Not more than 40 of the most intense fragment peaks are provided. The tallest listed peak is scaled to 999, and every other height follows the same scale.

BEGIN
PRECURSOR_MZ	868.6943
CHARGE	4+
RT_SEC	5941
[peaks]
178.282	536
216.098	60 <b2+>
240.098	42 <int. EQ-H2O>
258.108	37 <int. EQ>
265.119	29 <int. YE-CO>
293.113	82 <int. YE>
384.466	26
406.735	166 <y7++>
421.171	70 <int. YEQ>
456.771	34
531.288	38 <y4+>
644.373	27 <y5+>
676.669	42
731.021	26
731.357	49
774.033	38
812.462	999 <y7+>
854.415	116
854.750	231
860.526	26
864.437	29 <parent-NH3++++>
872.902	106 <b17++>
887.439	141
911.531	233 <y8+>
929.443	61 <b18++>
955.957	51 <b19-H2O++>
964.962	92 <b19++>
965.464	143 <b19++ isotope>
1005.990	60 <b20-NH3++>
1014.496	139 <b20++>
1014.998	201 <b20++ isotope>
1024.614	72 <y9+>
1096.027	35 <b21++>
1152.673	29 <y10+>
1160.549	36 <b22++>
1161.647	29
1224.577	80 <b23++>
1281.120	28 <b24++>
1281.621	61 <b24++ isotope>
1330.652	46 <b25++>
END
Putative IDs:
  SQSSNDTFPTAMHVAAVLAVYEQLVPALDQLR (high)
Mass error: -0.7 ppm
Share of listed intensity explained: 70%
Cleavages seen: 12 of 31
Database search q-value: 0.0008
Species: Bacillus subtilis
Measured neutral mass: 3470.748 Da

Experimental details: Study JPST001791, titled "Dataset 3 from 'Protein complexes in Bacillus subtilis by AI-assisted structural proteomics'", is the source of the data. The sample derives from Bacillus subtilis subsp. subtilis str. 168. The sample: strain: 168; material: cells, soluble proteome; treatment: in-cell crosslinking with DSSO; extract: crosslinked peptides enriched by cation exchange and size exclusion chromatography. Proteolysis: trypsin. Spectra were acquired on Orbitrap Fusion Lumos.